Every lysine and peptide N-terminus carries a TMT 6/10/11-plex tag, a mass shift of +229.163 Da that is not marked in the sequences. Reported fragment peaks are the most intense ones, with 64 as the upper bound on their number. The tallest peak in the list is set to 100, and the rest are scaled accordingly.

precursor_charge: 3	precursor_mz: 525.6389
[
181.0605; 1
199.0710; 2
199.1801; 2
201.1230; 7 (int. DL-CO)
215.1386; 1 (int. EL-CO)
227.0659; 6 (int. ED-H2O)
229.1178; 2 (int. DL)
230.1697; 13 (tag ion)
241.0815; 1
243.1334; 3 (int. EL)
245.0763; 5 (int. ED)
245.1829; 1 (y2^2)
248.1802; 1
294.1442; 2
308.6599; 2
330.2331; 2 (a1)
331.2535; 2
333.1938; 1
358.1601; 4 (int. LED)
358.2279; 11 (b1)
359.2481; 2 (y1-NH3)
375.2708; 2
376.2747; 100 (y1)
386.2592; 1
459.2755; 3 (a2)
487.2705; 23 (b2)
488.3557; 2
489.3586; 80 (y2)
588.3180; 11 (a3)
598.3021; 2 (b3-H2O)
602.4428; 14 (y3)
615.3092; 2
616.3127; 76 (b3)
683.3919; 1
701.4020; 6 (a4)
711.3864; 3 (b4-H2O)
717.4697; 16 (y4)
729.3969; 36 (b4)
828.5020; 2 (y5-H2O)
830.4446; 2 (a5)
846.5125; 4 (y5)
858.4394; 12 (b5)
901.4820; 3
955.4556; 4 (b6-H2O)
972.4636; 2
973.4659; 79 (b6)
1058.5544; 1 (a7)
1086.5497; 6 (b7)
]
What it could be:
1) QEELEDLIK (confident)
Precursor error: -1.3 ppm
Explained intensity: 95%
Backbone bonds with an ion: 8 of 8
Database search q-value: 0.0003
Species: Drosophila melanogaster

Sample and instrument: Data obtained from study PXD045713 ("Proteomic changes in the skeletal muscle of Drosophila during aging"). Source species: Drosophila melanogaster. Sample conditions: run type: fraction series; strain: w1118; material: thorax (skeletal muscle), male; mixed conditions: age 1 week and 8 weeks; fraction: 4. Proteins were digested with trypsin. Measured on Orbitrap Fusion (HCD).